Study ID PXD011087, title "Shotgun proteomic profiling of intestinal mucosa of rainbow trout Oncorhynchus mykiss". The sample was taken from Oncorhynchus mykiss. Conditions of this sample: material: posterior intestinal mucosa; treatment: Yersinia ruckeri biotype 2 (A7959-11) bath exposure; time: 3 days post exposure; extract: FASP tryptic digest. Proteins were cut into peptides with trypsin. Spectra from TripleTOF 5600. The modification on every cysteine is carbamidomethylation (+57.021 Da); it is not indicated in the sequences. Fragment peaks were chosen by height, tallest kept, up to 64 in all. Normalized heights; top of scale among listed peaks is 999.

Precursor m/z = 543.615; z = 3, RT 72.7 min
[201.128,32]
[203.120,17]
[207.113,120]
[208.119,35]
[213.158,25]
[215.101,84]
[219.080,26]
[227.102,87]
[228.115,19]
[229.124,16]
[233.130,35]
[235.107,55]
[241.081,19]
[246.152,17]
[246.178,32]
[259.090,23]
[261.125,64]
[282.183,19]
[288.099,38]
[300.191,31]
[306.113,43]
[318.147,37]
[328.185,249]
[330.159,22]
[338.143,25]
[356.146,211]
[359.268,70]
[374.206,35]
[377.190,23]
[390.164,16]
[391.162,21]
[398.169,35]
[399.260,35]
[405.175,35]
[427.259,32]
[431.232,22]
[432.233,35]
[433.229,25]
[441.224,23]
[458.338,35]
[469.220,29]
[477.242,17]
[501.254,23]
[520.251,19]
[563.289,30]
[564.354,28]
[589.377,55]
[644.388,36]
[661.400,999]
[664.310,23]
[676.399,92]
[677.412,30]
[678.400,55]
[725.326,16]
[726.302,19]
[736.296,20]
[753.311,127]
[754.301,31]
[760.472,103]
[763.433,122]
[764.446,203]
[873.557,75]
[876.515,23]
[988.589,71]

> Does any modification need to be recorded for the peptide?
None to report.

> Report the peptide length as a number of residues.
14 residues long.

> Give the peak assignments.
207.113 is a2 | 235.107 is b2 | 246.178 is y2 | 359.268 is y3 | 398.169 is b3 | 458.338 is y4 | 589.377 is y5 | 676.399 is y6 | 753.311 is b6 | 763.433 is y7 | 876.515 is y8

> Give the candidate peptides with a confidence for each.
SFYPEEISSMVLVK
Posterior probability: 99%

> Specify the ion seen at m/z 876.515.
At m/z 876.515 the ion is y8, which denotes the last 8 residues (ISSMVLVK), charge 1+.

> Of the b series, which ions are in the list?
b2, b3 and b6.

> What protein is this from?
Heat shock cognate 70 kDa protein (hsc71, P08108), residues 113 to 126 (not unique: other genes encoding it, 12).

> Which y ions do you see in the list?
y2, y3, y4, y5, y6, y7 and y8.